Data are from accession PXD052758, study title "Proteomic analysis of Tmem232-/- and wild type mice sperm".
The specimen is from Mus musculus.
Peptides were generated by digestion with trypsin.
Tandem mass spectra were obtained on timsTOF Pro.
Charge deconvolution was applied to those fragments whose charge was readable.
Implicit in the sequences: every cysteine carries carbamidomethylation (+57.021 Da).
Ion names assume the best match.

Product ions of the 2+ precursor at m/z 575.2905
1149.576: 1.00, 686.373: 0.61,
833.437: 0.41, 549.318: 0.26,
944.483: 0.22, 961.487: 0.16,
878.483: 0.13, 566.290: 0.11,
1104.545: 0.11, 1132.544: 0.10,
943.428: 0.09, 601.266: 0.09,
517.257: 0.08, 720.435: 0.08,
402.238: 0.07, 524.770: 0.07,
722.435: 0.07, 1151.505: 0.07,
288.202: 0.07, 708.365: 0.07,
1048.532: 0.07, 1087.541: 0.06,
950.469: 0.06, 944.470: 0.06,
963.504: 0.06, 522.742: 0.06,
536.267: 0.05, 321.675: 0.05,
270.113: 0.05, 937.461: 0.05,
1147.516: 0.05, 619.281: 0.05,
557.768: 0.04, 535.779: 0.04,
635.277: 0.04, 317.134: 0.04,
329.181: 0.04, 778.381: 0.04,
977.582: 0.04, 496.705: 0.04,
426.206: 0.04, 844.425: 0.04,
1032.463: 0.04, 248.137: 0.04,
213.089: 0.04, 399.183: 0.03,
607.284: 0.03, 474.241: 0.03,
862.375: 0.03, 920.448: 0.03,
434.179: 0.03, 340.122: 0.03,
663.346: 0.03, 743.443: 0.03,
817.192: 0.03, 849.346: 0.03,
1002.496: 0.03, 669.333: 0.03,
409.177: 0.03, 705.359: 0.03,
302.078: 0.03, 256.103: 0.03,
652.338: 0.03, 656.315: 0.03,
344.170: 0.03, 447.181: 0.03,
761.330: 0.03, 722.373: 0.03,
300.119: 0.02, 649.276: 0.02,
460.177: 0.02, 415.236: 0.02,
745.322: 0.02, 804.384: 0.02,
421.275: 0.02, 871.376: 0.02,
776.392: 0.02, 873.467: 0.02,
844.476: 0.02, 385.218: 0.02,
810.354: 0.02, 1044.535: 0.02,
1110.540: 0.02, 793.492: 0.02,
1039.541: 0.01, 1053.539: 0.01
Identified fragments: p = 1149.576, y5 = 686.373, y6 = 833.437, y4 = 549.318, y7 = 961.487, p-H2O^2 = 566.290, b5 = 601.266, y3 = 402.238, y8^2 = 524.770, y2 = 288.202, y8 = 1048.532, y7-NH3 = 944.470, b7 = 862.375, y5-NH3 = 669.333, b4-NH3 = 447.181, b3-NH3 = 300.119, y3-NH3 = 385.218
Best candidate: TSQFHFNLR
P(correct): 99%
Calculated monoisotopic mass: 1148.5727 Da | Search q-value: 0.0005 | Cleavage: one end was not made by the enzyme